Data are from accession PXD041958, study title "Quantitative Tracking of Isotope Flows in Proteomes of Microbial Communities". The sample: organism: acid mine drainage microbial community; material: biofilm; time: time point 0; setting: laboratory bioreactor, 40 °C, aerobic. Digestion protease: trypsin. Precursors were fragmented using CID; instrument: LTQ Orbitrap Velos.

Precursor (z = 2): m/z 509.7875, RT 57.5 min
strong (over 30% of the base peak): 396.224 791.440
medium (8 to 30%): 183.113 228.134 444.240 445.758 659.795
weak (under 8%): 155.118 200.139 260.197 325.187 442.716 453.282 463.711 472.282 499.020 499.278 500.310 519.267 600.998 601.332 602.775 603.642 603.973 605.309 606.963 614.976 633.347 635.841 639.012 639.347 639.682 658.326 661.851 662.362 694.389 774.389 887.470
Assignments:
| m/z | ion |
|---|---|
| 500.310 | y5 |
| 694.389 | y7 +GH |
| 791.440 | y8 +P |
| 396.224 | y8^2+ |
| 445.758 | y9^2+ +V |
| 228.134 | b3 +GAV |
| 325.187 | b4 +P |
| 519.267 | b6 +GH |
| 774.389 | b9 +PGT |
| 887.470 | b10 +I |
| 444.240 | b10^2+ |
| 200.139 | a3 |
What it could be: {"GAVPGHPGTIL": 0.99}
Calculated mass: 1017.5607 Da
Precursor mass error: -0.3 ppm
Intensity explained: 77%
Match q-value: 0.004
Neutral mass: 1017.560 Da
Specificity: one end was not made by the enzyme